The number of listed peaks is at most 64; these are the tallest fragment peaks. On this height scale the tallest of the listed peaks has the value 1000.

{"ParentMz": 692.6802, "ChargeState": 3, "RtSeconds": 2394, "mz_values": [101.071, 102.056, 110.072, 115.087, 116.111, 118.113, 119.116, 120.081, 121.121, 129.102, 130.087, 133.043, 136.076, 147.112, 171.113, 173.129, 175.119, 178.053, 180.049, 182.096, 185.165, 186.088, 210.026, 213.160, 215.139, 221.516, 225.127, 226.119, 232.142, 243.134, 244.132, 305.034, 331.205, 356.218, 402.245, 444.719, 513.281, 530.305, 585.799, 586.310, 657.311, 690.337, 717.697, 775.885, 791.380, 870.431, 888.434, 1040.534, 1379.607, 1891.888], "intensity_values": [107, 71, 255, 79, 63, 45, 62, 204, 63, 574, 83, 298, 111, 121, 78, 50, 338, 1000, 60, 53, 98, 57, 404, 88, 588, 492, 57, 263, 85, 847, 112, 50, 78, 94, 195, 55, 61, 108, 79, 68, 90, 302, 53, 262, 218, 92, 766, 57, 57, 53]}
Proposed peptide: LEIVDKGSVSC[+57.0215]PTC[+57.0215]QAVGR
Match probability: 99%
Alternative assignments: n/a
Mods: carbamidomethylation on C11 and carbamidomethylation on C14
Calculated monoisotopic mass: 2075.0140 Da
Precursor error: +2.3 ppm
Cleavages seen: 10 of 18
Protein match: Zinc finger protein 512 (ZNF512, Q96ME7)
Location: 161-179
Neutral mass: 2075.019 Da
Peaks accounted for:
ion	m/z
imm(Q)	101.071
imm(E)	102.056
imm(C(cam))	133.043
internal AV	171.113
y1	175.119
internal IV-CO	185.165
internal IV	213.160
a2	215.139
b2-H2O	225.127
y2	232.142
b2	243.134
y3	331.205
b3	356.218
y4	402.245
y8++	444.719
y5-NH3	513.281
y5	530.305
b11-H2O++	585.799
y6	690.337
y7	791.380
y8-H2O	870.431
y8	888.434

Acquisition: In terms of species, the sample is from Homo sapiens. Sample details: material: colon tissue; method: LC-MS/MS, Q Exactive HF. Frag. method: HCD.